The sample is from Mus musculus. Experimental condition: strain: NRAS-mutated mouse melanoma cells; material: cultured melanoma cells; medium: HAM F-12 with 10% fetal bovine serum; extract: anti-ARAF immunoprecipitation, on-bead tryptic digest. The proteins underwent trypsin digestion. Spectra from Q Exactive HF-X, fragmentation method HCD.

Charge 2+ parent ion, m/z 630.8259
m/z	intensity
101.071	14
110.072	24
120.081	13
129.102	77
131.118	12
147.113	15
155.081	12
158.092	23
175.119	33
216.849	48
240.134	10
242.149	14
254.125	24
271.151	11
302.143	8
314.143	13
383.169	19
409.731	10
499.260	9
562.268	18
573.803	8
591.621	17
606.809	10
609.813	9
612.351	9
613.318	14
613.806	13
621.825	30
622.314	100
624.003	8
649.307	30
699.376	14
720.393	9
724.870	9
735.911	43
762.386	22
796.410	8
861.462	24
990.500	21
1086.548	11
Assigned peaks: 158.092 (y1-NH3), 175.119 (y1), 254.125 (b2-NH3), 271.151 (b2), 302.143 (y3-NH3), 383.169 (b3-NH3), 499.260 (b4), 562.268 (y5), 573.803 (y10++), 612.351 (b5), 621.825 (prec-H2O++), 622.314 (prec-NH3++), 649.307 (y6), 699.376 (b6), 762.386 (y7), 861.462 (y8), 990.500 (y9), 1086.548 (b10)
ID: NREVLSWGSGR [secure, 99%]
Elemental formula: C53H85N19O17
Calculated mass: 1259.6371 Da
Precursor mass error: +0.1 ppm
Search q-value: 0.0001
Source protein: Ataxin-2 (Atxn2, O70305)
Residues: 469-479
Taxon: Mus musculus
Residues the ladder does not order: W7-G10